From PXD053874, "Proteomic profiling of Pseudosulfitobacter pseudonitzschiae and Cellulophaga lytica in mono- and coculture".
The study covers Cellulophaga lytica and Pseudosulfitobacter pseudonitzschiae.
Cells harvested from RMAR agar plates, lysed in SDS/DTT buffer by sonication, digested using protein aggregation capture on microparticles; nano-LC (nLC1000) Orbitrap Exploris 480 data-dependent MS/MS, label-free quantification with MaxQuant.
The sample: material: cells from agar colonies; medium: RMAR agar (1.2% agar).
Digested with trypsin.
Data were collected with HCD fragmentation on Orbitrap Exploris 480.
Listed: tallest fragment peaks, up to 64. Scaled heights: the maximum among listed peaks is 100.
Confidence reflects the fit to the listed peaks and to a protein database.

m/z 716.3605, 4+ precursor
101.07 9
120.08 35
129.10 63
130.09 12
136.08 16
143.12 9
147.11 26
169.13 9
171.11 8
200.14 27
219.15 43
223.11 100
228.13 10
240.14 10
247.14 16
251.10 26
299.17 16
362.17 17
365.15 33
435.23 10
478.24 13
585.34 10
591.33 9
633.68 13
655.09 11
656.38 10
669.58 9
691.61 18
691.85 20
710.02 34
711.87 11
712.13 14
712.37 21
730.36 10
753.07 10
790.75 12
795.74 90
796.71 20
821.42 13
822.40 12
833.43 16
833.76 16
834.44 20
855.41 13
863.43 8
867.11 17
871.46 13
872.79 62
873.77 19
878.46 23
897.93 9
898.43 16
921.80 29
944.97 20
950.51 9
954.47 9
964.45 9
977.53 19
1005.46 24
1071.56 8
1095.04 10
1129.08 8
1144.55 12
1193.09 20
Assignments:
m/z 147.11: y1+ +K
m/z 878.46: y8+
m/z 977.53: y9+ +V
m/z 897.93: y16++
m/z 954.47: y17++ +I
m/z 1095.04: y20++ +GSH
m/z 730.36: y20+++
m/z 1144.55: y21++ +V
m/z 1193.09: y22++ +P
m/z 795.74: y22+++
m/z 833.43: y23+++ +L
m/z 251.10: b2+ +SY
m/z 365.15: b3+ +N
m/z 478.24: b4+ +L
m/z 129.10: y1-H2O+
m/z 130.09: y1-NH3+
m/z 223.11: a2+
m/z 591.33: internal PVGSHI
m/z 136.08: immonium Y
m/z 898.43: y16++ isotope
Top hit: SYNLPVGSHIMVDDNDKVTEGMTLVK
P(correct): 90%
Alternative assignments: none
Molecular formula: C123H200N32O42S2; Calculated monoisotopic mass: 2861.3939 Da; Mass error: +6.6 ppm; Observed mass: 2861.413 Da